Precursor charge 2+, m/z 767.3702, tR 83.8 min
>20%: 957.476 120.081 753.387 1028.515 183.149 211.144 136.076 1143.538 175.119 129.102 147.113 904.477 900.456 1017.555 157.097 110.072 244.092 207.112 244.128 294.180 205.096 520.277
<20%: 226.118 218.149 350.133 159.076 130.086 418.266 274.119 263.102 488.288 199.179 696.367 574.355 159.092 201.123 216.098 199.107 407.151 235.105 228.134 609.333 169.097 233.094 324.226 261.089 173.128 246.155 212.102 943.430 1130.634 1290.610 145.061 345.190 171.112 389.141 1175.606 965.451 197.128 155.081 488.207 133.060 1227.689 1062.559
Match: VGSFDAGFGSSYLAR
Probability correct: 99%
Elemental formula: C69H100N18O22
Calculated mass: 1532.7260 Da
Precursor error: -0.1 ppm
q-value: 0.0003
Explained peaks:
| m/z | ion |
|---|---|
| 175.119 | y1 |
| 246.155 | y2 |
| 609.333 | y5 |
| 696.367 | y6 |
| 753.387 | y7 |
| 900.456 | y8 |
| 957.476 | y9 |
| 1028.515 | y10 |
| 1143.538 | y11 |
| 1290.610 | y12 |
| 157.097 | b2 |
| 244.128 | b3 |
| 226.118 | b3-H2O |
| 488.207 | b5-H2O |
| 129.102 | a2 |
| 145.061 | GS internal |
| 205.096 | GF internal |
| 207.112 | SF-CO internal |
| 235.105 | SF internal |
| 244.092 | DAG internal |
| 263.102 | FD internal |
| 350.133 | SFD internal |
| 120.081 | imm(F) |
| 136.076 | imm(Y) |

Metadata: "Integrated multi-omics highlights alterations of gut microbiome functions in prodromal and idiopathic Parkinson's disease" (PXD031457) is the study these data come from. The sample: organism: human gut metagenome; material: feces. Enzyme: trypsin. Mass spectrometer: Q Exactive HF.